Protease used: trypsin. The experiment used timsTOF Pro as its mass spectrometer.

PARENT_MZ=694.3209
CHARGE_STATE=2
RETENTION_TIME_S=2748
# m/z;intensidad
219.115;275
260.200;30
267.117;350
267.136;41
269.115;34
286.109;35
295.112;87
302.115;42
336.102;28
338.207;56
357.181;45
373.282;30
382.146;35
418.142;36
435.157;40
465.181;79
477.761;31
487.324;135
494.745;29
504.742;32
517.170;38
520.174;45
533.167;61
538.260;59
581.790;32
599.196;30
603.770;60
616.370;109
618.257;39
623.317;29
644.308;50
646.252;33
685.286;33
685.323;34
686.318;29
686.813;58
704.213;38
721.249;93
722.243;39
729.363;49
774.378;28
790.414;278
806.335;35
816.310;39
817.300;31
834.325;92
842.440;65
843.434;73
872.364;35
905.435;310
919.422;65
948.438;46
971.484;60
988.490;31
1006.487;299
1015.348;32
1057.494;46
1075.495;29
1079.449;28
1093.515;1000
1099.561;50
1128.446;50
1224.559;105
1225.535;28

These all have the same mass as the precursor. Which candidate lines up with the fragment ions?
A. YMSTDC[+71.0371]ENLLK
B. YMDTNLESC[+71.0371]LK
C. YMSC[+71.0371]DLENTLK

Choose A, YMSTDC[+71.0371]ENLLK. Looking at matched b and y ions, we get 13 for A, 5 for B and 7 for C.

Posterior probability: 0.99
Ions assigned: 260.200 (y2), 267.117 (a2), 295.112 (b2), 373.282 (y3), 382.146 (b3), 418.142 (internal C[+71.0371]EN), 435.157 (internal MSTD), 465.181 (b4-H2O), 487.324 (y4), 494.745 (y8-H2O(2+)), 520.174 (internal TDC[+71.0371]E), 533.167 (internal DC[+71.0371]EN), 538.260 (y9-H2O(2+)), 603.770 (y10-H2O(2+)), 616.370 (y5), 685.323 (p-H2O(2+)), 790.414 (y6), 905.435 (y7), 988.490 (y8-H2O), 1006.487 (y8), 1015.348 (b8), 1075.495 (y9-H2O), 1093.515 (y9), 1128.446 (b9), 1224.559 (y10)